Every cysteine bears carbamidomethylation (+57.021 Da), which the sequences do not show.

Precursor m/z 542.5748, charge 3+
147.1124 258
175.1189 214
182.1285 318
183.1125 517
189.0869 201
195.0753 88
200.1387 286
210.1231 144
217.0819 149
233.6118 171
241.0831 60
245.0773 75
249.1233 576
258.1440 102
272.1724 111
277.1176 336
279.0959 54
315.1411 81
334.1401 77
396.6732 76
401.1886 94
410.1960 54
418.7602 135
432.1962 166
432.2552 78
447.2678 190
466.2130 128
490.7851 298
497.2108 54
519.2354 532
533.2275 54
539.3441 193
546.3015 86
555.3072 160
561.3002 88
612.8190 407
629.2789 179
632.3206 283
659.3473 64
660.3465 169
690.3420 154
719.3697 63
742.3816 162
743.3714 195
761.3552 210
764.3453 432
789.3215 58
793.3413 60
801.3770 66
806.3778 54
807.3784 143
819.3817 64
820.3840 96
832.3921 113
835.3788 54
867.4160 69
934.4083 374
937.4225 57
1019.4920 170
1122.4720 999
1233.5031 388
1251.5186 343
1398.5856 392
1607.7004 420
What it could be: {"QVFEGMDEEEREK": "very strong"}
Modified residues: none; Calculated monoisotopic mass: 1624.7039 Da; Precursor mass error: -0.8 ppm; Intensity explained: 33%; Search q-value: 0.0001; Organism: Caenorhabditis elegans; Residues whose order the peaks leave open: Q1-V2, R11-E12
Fragment assignments: 147.1124 [y1], 200.1387 [a2], 210.1231 [b2-18], 258.1440 [y2-18], 334.1401 [internal FEG], 401.1886 [y6-18(2+)], 410.1960 [y6(2+)], 432.2552 [y3], 533.2275 [y8(2+)], 561.3002 [y4], 690.3420 [y5], 789.3215 [b7-18], 801.3770 [y6-18], 819.3817 [y6], 934.4083 [y7], 1122.4720 [y9], 1233.5031 [y10-18], 1251.5186 [y10], 1398.5856 [y11]

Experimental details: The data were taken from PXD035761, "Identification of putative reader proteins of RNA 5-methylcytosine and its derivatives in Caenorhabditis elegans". The biological source of the sample is Caenorhabditis elegans. RNA pulldown study to find proteins that read 5-methylcytosine (m5C) and its oxidised derivatives (hm5C, hm5Cm, f5C) in C. elegans. Biotinylated RNA baits carrying modified cytosines in single-strand, double-strand and loop contexts were incubated with whole-worm lysates from gravid adults, with beads-only and unmodified-C baits as controls, in biological triplicate. The sample: material: whole worm lysate, RNA bait pulldown; time: gravid adult; medium: NGM plates with E. coli HB101. Protease: trypsin. The instrument was Q Exactive. Multiply charged fragments may be listed at their singly charged m/z, since the data were charge-deconvoluted.